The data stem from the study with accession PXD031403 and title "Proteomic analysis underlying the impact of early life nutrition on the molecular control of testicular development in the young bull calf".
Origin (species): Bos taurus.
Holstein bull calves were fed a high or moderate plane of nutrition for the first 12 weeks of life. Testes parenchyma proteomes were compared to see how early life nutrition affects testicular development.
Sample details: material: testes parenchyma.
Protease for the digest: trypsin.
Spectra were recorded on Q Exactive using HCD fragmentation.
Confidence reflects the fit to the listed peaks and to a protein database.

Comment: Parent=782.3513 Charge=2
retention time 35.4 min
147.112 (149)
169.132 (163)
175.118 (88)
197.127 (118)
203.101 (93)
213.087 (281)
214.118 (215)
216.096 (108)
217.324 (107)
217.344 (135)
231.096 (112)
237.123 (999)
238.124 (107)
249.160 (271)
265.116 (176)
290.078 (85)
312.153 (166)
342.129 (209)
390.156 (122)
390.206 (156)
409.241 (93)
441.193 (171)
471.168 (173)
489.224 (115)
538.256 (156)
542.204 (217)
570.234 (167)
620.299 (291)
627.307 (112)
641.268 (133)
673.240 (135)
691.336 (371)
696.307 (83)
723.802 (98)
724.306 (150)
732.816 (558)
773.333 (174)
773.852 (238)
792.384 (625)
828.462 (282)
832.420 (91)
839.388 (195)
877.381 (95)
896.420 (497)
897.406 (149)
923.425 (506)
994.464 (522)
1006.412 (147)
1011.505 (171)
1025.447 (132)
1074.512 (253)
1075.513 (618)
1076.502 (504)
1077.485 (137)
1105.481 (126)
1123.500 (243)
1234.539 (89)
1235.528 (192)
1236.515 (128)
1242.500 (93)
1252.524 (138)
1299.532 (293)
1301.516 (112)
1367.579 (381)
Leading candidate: VPDEEAMTATEGASR (prob. 99%)
Modifications: none | Theoretical neutral mass: 1562.6883 Da | Precursor error: -0.1 ppm | Matched intensity: 51% | Cleavages seen: 11 of 14 | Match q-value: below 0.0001 | Protein match: SPN protein (SPN, F6RKW3) | Taxon: Bos taurus
Interpreted peaks: 792.384 = y8, 732.816 = y14^2, 994.464 = y10, 923.425 = y9, 1367.579 = y13, 691.336 = y7, 620.299 = y6, 213.087 = internal PD, 1123.500 = y11, 773.852 = parent-NH3^2, 542.204 = internal PDEEA, 342.129 = internal PDE, 1235.528 = y12-NH3, 773.333 = parent-H2O^2, 471.168 = internal PDEE, 441.193 = b4, 570.234 = b5, 312.153 = b3, 169.132 = a2, 390.206 = y4, 724.306 = y14-NH3^2, 1252.524 = y12, 641.268 = b6, 1105.481 = y11-H2O, 197.127 = b2, 489.224 = y10-NH3^2, 231.096 = internal TE, 216.096 = internal GAS, 723.802 = y14-H2O^2, 203.101 = internal TE-CO, 1234.539 = y12-H2O, 175.118 = y1
Looks chimeric with: TYGGC[+57.0215]EGPDAM[+15.9949]YVK (2+), giving 147.112 = y1, 265.116 = b2, 409.241 = y3, 839.388 = y7, 896.420 = y8, 1242.500 = y11, 1299.532 = y12